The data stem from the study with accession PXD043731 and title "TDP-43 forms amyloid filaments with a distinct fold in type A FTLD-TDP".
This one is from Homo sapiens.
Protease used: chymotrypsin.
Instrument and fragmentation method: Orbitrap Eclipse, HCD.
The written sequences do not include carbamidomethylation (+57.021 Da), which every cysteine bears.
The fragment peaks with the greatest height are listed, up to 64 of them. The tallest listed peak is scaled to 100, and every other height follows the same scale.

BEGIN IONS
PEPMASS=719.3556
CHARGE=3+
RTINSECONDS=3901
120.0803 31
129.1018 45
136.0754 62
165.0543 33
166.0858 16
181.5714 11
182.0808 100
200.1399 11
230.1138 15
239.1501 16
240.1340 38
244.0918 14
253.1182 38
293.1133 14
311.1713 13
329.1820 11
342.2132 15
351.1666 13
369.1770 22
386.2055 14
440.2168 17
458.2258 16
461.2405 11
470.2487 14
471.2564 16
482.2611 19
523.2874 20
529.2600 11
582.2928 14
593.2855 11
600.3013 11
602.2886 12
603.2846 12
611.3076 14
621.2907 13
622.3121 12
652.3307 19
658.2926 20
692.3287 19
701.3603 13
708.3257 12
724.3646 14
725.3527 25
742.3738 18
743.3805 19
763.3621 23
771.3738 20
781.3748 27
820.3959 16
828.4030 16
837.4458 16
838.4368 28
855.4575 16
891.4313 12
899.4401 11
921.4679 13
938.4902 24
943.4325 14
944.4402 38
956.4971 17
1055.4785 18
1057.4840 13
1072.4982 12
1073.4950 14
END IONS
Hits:
1. QKEIENLTQQYEEKAAAY | firm
Formula: C94H146N24O34; Monoisotopic mass: 2155.0433 Da; Precursor mass error: +0.8 ppm; Cleavages seen: 11 of 17; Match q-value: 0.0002; Organism: Homo sapiens; Residues the ladder does not order: Q1-E3, I4-N6, K14-A16
Assignments: b2-H2O++ 120.08, immonium Y 136.08, y1 182.08, internal KA 200.14, internal TQ 230.11, b2-H2O 239.15, b2-NH3 240.13, internal EN 244.09, y2 253.12, internal YE 293.11, internal NLT-H2O 311.17, internal NLT 329.18, internal KAAA 342.21, b3-NH3 369.18, b3 386.21, internal ENLT 458.23, b8-NH3++ 470.25, internal LTQQ 471.26, b4-NH3 482.26, y5 523.29, b5-NH3 611.31, y6 652.33, b6-H2O 724.36, b6-NH3 725.35, b6 742.37, y7-H2O 763.36, y7 781.37, b7-H2O 837.45, b7-NH3 838.44, b7 855.46, b8-H2O 938.49, y8 944.44, b8 956.50, y9-NH3 1055.48, y9 1072.50, y9 isotope 1073.50